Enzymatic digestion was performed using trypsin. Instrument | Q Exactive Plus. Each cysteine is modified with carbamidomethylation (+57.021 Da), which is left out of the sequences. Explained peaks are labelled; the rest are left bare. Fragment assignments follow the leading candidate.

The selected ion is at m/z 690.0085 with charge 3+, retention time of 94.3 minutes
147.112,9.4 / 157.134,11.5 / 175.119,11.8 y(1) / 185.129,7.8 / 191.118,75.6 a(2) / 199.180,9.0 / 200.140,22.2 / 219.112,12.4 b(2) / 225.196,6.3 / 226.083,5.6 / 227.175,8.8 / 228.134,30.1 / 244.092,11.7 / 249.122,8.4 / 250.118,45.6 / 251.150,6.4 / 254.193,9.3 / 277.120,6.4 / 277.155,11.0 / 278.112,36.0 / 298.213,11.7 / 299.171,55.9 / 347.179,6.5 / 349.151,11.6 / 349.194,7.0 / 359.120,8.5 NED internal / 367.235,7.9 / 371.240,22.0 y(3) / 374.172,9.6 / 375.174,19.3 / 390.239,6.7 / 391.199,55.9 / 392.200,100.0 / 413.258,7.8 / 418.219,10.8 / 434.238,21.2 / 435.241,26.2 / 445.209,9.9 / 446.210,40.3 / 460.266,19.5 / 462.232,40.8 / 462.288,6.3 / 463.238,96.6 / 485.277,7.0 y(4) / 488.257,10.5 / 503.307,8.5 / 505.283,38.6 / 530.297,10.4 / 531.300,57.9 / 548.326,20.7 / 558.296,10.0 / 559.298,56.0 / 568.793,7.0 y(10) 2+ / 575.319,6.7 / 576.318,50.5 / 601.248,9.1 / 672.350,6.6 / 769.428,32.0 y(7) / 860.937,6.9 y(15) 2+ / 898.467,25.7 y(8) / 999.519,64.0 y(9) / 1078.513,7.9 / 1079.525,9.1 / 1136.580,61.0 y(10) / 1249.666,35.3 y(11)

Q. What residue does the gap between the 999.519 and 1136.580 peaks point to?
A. That is a gap of 137.061, so it matches histidine (H) (residue mass 137.059).

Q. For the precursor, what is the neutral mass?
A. 2067.004 Da, found by subtracting 1.00728 from the m/z and multiplying the difference by 3.

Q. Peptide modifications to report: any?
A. Modifications to report: none.

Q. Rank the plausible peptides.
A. AFENEDIIHTEGNINPVR
Posterior probability: 99%
Other contenders: n/a

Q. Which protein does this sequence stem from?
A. Obg-like ATPase 1 (PBANKA_0619900, A0A509AHB8), residues 125 to 142.

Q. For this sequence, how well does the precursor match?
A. Computed m/z 690.0080, giving +0.7 ppm error.